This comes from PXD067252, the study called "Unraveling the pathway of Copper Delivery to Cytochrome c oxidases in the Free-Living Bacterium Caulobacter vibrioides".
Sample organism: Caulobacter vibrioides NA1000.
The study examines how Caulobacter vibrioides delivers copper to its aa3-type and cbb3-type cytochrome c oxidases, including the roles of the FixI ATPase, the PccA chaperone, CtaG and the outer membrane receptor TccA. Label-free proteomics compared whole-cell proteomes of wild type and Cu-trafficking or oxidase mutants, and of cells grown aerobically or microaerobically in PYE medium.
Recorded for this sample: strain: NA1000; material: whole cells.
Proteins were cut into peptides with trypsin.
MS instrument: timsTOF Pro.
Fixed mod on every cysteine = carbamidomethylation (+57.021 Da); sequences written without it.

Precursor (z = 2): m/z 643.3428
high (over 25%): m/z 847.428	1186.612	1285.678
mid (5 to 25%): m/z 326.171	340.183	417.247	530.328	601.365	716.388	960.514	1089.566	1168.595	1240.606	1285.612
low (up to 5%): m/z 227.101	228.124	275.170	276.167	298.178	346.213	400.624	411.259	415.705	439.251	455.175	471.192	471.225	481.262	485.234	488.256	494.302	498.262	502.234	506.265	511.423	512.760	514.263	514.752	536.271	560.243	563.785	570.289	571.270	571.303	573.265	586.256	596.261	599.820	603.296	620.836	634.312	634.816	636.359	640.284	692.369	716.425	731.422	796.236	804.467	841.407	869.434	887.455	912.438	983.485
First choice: VPELMDALAAAGK
Probability correct: 0.99
Lower-ranked matches: none
Formula: C56H96N14O18S
Precursor error: -2.9 ppm
Cleavages seen: 10 of 12
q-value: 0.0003
Organism: Caulobacter vibrioides
Ion assignments:
int. PE	227.101
y3	275.170
a3	298.178
b3	326.171
int. PEL	340.183
y4	346.213
a4	411.259
y9-NH3²⁺	415.705
y5	417.247
b4	439.251
int. PELM	471.225
y6	530.328
y11-H2O²⁺	536.271
b5	570.289
int. PELMD	586.256
y7	601.365
y8	716.388
y9	847.428
b8	869.434
y10	960.514
y11	1089.566
y12-H2O	1168.595
y12	1186.612
prec	1285.678